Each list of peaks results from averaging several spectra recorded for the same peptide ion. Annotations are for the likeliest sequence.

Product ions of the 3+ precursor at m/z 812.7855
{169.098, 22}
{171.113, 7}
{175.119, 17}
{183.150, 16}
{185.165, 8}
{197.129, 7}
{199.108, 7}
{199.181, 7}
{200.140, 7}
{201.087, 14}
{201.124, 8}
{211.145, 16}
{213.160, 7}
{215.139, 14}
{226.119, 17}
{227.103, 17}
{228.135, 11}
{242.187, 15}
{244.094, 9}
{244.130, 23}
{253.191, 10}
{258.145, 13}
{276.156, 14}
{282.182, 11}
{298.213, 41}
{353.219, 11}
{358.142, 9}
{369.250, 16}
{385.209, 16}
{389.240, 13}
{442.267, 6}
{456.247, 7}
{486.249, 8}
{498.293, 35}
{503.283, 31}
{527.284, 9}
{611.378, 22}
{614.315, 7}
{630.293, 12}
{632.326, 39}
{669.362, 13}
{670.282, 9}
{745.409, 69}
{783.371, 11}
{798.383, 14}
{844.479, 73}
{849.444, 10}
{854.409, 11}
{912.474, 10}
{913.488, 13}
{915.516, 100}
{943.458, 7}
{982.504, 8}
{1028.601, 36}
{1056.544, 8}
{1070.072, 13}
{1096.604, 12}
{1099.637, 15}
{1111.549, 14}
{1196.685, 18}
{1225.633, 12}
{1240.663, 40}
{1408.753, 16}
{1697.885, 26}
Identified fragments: {"y8": 915.52, "y7": 844.48, "y6": 745.41, "b3": 298.21, "b12": 1240.66, "y5": 632.33, "y9": 1028.60, "b5": 498.29, "y4": 503.28, "y16": 1697.89, "internal PA": 169.10, "b6": 611.38, "y11": 1196.69, "internal PE": 227.10, "internal GPA": 226.12, "b4": 369.25, "b14": 1408.75, "internal LK": 242.19, "y10": 1099.64, "internal AE": 201.09, "y2": 276.16, "y17²⁺": 913.49, "y2-H2O": 258.15, "y20²⁺": 1070.07, "y3": 389.24, "b13²⁺": 669.36, "b10": 1096.60, "internal PALA": 353.22, "internal PAL": 282.18, "internal NL": 228.14, "y16²⁺": 849.44, "internal PEM": 358.14, "internal EN": 244.09, "internal VI-CO": 185.17, "internal VI": 213.16, "y5-H2O": 614.32, "internal AV": 171.11, "internal NL-CO": 200.14, "internal VIEN": 456.25, "internal PE-CO": 199.11, "internal AELK": 442.27}
Suggested sequence: ALIAELKPEMSGPALAVIENLEK (confidence 99%)
PTMs: none; Theoretical neutral mass: 2435.3345 Da; Cleavages seen: 16 of 22; Organism: Escherichia coli

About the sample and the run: The sample was taken from Escherichia coli. Fragmented using HCD.